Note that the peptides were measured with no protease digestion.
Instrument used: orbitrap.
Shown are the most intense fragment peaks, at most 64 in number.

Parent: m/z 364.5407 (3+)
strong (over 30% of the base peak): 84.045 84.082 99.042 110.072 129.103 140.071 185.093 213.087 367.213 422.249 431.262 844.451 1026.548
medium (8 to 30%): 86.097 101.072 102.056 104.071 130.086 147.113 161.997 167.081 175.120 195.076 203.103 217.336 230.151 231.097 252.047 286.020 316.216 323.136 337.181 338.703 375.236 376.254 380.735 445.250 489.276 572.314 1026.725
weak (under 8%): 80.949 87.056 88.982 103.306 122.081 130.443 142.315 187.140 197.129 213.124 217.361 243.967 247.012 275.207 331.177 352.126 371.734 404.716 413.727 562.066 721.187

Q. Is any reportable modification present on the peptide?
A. No.

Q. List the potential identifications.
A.
1) ETTEVRKTK (prob. 99%)

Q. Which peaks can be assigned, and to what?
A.
y1: 147.113
y3: 376.254
y5 2+: 316.216
y6 2+: 380.735
y7 2+: 431.262
b2: 231.097
b7: 844.451
y1-H2O: 129.103
y1-NH3: 130.086
y2-H2O: 230.151
y6-H2O 2+: 371.734
y7-H2O 2+: 422.249
b2-H2O: 213.087
b7-H2O 2+: 413.727
a1: 102.056
a2: 203.103
imm(E-H2O): 84.045
imm(K-NH3): 84.082

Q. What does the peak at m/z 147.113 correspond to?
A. m/z 147.113 corresponds to y1, i.e. the last residue (K), charge 1+.

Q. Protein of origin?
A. Ubiquitin-like modifier-activating enzyme 6 (UBA6, A0AVT1), residues 937 to 945.

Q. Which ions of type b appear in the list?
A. b2 and b7.